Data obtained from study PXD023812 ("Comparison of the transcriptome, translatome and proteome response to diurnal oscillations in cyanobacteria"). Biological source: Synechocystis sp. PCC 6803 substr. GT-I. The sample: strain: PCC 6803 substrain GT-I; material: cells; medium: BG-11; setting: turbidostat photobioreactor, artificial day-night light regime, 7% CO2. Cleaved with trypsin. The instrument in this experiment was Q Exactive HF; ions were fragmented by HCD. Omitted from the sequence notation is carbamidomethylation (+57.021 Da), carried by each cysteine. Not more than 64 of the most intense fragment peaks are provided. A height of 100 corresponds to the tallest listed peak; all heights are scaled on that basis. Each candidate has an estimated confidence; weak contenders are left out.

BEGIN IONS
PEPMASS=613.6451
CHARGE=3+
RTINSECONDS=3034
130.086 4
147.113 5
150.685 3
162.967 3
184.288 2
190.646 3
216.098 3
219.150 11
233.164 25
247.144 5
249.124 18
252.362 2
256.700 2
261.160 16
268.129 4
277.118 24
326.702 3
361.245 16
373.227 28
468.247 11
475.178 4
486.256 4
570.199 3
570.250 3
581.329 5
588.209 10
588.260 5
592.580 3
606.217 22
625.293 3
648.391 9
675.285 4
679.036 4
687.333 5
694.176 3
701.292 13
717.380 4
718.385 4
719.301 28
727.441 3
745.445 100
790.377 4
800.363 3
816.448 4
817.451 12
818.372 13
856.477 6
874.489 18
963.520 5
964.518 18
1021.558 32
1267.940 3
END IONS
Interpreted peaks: 130.086 y1-NH3 | 147.113 y1 | 216.098 internal-SGA | 219.150 internal-VF-CO | 247.144 internal-VF | 249.124 internal-FE-CO | 277.118 internal-FE | 361.245 y3 | 373.227 y7²⁺ | 486.256 internal-PSTVT | 588.209 b7-H2O | 606.217 b7 | 648.391 y6 | 701.292 b8-H2O | 719.301 b8 | 727.441 y7-H2O | 745.445 y7 | 790.377 a9 | 800.363 b9-H2O | 818.372 b9 | 856.477 y8-H2O | 874.489 y8 | 1021.558 y9
Best match: MGSDSGALVFEPSTVTIK
Est. probability: 0.90
Molecular formula: C80H131N19O28S
Monoisotopic mass: 1837.9132 Da
Mass error: +0.2 ppm
Intensity explained: 70%
Cleavages seen: 8 of 17
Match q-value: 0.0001
Protein: Plastocyanin (petE, P21697)
Taxon: Synechocystis sp.
Neutral mass: 1837.913 Da